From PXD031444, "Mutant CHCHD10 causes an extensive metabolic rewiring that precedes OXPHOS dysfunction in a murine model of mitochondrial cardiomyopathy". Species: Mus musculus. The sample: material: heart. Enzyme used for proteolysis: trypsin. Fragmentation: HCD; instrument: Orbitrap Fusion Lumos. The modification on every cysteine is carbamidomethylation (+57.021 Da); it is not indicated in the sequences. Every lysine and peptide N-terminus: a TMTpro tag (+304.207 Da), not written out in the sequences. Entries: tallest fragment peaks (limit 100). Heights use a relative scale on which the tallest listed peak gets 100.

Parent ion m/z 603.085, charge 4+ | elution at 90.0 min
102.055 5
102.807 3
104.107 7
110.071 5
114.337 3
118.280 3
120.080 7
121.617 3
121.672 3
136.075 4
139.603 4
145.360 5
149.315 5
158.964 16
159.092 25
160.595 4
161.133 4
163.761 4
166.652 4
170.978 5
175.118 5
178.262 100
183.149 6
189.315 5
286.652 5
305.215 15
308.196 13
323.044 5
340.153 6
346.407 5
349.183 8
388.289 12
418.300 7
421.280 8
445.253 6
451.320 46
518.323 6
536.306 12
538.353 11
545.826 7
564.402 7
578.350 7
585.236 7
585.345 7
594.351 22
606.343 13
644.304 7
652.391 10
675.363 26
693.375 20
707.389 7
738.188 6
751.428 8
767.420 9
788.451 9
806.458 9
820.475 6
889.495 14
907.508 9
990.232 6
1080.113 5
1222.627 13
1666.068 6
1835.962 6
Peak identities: 451.320 is y1 +K; 538.353 is y2 +S; 652.391 is y4 +GG; 767.420 is y5 +D; 545.826 is y8 2+ +PLL; 594.351 is y9 2+ +P; 606.343 is b3 +DSV; 693.375 is b4 +S; 806.458 is b5 +I; 907.508 is b6 +T; 1222.627 is b8 +WE; 585.345 is y9-H2O 2+; 675.363 is b4-H2O; 788.451 is b5-H2O; 889.495 is b6-H2O; 578.350 is a3; 308.196 is internal-PPL; 421.280 is internal-PPLL; 536.306 is internal-PPLLD; 102.055 is imm E; 159.092 is imm W; 305.215 is intact tag
Suggested sequence: DSVSITWEPPLLDGGSK
Posterior probability: 99%
Calculated mass: 2408.3084 Da | Explained intensity: 48% | Bonds covered: 10 of 16 | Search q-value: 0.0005 | Observed mass: 2408.311 Da | Residues the ladder does not order: D1-V3, W7-E8, P10-L12